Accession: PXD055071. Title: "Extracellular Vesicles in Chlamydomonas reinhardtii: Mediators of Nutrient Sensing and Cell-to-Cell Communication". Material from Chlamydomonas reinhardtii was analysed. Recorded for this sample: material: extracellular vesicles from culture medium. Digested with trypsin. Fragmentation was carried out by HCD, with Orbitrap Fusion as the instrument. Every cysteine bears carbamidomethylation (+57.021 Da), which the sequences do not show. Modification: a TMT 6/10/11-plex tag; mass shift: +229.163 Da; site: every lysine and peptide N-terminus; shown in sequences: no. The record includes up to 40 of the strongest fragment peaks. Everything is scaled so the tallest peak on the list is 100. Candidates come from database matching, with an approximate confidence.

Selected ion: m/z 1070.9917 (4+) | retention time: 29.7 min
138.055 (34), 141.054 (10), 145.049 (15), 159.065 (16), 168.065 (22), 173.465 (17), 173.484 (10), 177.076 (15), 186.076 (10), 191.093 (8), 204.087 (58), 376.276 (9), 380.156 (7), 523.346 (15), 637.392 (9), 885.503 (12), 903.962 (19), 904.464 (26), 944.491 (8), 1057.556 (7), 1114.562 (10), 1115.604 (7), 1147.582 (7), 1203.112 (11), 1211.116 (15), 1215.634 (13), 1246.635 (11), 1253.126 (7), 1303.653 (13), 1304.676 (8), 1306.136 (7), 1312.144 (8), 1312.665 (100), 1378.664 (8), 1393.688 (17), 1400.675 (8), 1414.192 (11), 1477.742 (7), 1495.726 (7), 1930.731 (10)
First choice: LLGNTTDVYASGDTFNFK with an N-glycan of about 1858 Da, composition not settled, taking the precursor as the M+2 isotope peak (prob. 90%)
Precursor neutral mass: 4279.938 Da
What each peak is:
376.276: y1
523.346: y2
637.392: y3
885.503: y5
1057.556: y7
1215.634: y9
1378.664: y10
1477.742: y11
138.055: oxonium HexNAc fragment
168.065: oxonium HexNAc-2H2O
186.076: oxonium HexNAc-H2O
204.087: oxonium HexNAc
1211.116: Y0++
1312.665: Y1++
1414.192: Y2++